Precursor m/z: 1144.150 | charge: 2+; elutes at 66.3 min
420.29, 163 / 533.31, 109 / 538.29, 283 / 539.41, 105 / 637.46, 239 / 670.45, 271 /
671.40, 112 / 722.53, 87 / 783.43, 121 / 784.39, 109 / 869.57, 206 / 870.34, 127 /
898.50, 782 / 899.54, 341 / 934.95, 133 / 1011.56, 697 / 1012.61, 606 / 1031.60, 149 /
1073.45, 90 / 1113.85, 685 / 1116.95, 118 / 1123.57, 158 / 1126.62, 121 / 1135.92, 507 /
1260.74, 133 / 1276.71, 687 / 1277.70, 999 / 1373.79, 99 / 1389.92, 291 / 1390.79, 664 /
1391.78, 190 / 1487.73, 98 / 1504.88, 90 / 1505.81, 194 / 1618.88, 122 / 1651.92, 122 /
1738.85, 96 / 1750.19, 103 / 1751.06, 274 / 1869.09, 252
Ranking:
1. (tmtpro)-DIHLDLPSNNNLVSK(tmtpro) (0.99)
Modified residues: a TMTpro tag on the N-terminus and a TMTpro tag on K15 | Formula: C88[13C]14H169N23[15N]4O31 | Share of listed intensity explained: 41% | Cleavages seen: 8 of 14 | From protein: Protein SON (SON, P18583) | Protein's organism: Homo sapiens | Observed mass: 2286.285 Da
Marked peaks:
420.29,b1
533.31,b2
538.29,y2
539.41,y2 iso1
637.46,y3
670.45,b3
671.40,b3 iso1
783.43,b4
898.50,b5
899.54,b5 iso1
1011.56,b6
1276.71,y9
1389.92,y10
1487.73,y11-NH3
1504.88,y11

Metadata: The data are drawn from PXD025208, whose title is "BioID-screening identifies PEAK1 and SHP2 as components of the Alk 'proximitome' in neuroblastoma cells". The sample analysed here came from Homo sapiens. The sample: strain: neuroblastoma cell line expressing inducible ALK-BirA*; material: cells; extract: streptavidin pull-down of biotinylated proteins. Digested with trypsin. Fragmentation by CID; spectra measured on Orbitrap Fusion Lumos. Fragment m/z values are accurate only to about 0.5.